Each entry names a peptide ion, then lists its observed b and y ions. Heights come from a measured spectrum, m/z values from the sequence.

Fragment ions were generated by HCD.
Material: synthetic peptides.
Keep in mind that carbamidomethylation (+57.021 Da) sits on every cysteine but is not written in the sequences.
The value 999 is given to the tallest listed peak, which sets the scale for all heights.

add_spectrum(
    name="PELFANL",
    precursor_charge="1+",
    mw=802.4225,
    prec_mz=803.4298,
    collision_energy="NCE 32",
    masses=[227.103, 246.145, 317.182, 340.187, 464.250, 487.255, 558.292, 577.334, 672.335],
    heights=[999, 100, 30, 989, 60, 250, 160, 20, 90],
    annotation=["b2", "y2", "y3", "b3", "y4", "b4", "b5", "y5", "b6"]
)

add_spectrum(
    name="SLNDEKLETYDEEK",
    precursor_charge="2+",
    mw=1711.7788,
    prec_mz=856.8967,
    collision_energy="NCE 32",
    masses=[147.113, 201.123, 276.155, 315.166, 405.198, 430.193, 520.225, 559.236, 577.782, 642.304, 654.801, 683.288, 687.331, 699.817, 719.323, 756.839, 784.336, 800.415, 813.381, 913.379, 929.457, 1026.463, 1030.505, 1154.558, 1193.568, 1283.600, 1308.595, 1398.627, 1437.638, 1512.670, 1566.681],
    heights=[460, 629, 500, 110, 330, 270, 380, 210, 100, 130, 20, 300, 70, 130, 20, 569, 659, 280, 140, 739, 240, 999, 110, 529, 70, 280, 140, 230, 100, 240, 80],
    annotation=["y1", "b2", "y2", "b3", "y3", "b4", "y4", "b5", "y9++", "y10++", "b11++", "y5", "b6", "y11++", "b12++", "y12++", "y6", "b7", "y13++", "y7", "b8", "y8", "b9", "y9", "b10", "y10", "b11", "y11", "b12", "y12", "b13"]
)

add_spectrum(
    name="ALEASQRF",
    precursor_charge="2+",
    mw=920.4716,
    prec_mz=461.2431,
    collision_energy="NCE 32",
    masses=[166.086, 185.128, 269.143, 314.171, 322.187, 450.246, 537.278, 608.315, 737.358, 850.442],
    heights=[40, 310, 20, 50, 60, 70, 280, 609, 999, 30],
    annotation=["y1", "b2", "y4++", "b3", "y2", "y3", "y4", "y5", "y6", "y7"]
)

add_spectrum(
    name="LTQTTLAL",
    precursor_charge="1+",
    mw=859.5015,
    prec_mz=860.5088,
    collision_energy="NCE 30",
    masses=[215.139, 343.198, 444.245, 545.293, 658.377],
    heights=[912, 717, 999, 521, 413],
    annotation=["b2", "b3", "b4", "b5", "b6"]
)

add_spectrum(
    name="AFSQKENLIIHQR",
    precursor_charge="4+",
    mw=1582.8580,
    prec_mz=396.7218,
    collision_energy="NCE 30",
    masses=[175.119, 219.113, 220.622, 277.164, 303.178, 333.706, 384.228, 390.248, 440.236, 447.269, 455.925, 504.948, 511.791, 553.320, 575.838, 666.405, 779.489, 893.532, 1022.574],
    heights=[160, 120, 180, 120, 190, 30, 20, 10, 719, 20, 140, 30, 50, 999, 260, 280, 40, 90, 60],
    annotation=["y1", "b2", "y3++", "y4++", "y2", "y5++", "y9+++", "y6++", "y3", "y7++", "y11+++", "y12+++", "y8++", "y4", "y9++", "y5", "y6", "y7", "y8"]
)

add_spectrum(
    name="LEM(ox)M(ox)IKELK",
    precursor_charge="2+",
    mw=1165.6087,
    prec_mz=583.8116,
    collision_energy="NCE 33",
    masses=[147.113, 243.134, 260.197, 389.239, 390.169, 454.217, 462.748, 517.334, 527.270, 537.205, 630.419, 777.454, 778.384, 907.426, 924.489, 1020.510, 1053.532],
    heights=[509, 250, 450, 50, 130, 40, 220, 170, 150, 60, 100, 140, 240, 999, 190, 70, 50],
    annotation=["y1", "b2", "y2", "y3", "b3", "b7++", "y7++", "y4", "y8++", "b4", "y5", "y6", "b6", "b7", "y7", "b8", "y8"]
)

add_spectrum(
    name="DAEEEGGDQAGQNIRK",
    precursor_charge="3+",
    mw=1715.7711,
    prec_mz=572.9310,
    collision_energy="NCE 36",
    masses=[147.113, 187.071, 303.214, 316.114, 358.214, 393.733, 416.298, 445.157, 457.762, 515.275, 530.341, 543.786, 572.297, 636.818, 658.399, 701.339, 715.421, 765.861, 786.458, 914.517, 1029.544, 1086.565, 1143.587, 1272.629],
    heights=[50, 769, 200, 290, 70, 90, 100, 50, 200, 150, 270, 210, 699, 340, 170, 250, 999, 100, 709, 270, 100, 90, 220, 30],
    annotation=["y1", "b2", "y2", "b3", "y6++", "y7++", "y3", "b4", "y8++", "y9++", "y4", "y10++", "y11++", "y12++", "y5", "y13++", "y6", "y14++", "y7", "y8", "y9", "y10", "y11", "y12"]
)

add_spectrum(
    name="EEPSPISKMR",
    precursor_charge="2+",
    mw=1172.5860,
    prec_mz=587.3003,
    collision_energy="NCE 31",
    masses=[175.119, 259.092, 306.159, 366.215, 409.731, 434.254, 458.258, 521.286, 634.370, 731.423, 818.455, 915.508],
    heights=[60, 170, 30, 669, 160, 50, 999, 200, 60, 669, 200, 649],
    annotation=["y1", "b2", "y2", "y6++", "y7++", "y3", "y8++", "y4", "y5", "y6", "y7", "y8"]
)

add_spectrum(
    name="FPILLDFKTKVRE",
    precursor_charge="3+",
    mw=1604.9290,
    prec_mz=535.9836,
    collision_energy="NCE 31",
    masses=[148.060, 245.128, 304.162, 316.690, 358.213, 380.737, 403.230, 454.272, 471.297, 511.785, 531.325, 568.327, 624.869, 632.373, 681.411, 699.408, 729.945, 760.468, 907.536, 1022.563, 1135.647],
    heights=[61, 200, 15, 61, 61, 61, 46, 645, 46, 123, 77, 369, 999, 261, 907, 123, 523, 46, 46, 46, 31],
    annotation=["y1", "b2", "y2", "y5++", "b3", "y6++", "y3", "y7++", "b4", "y8++", "y4", "y9++", "y10++", "y5", "y11++", "b6", "b12++", "y6", "y7", "y8", "y9"]
)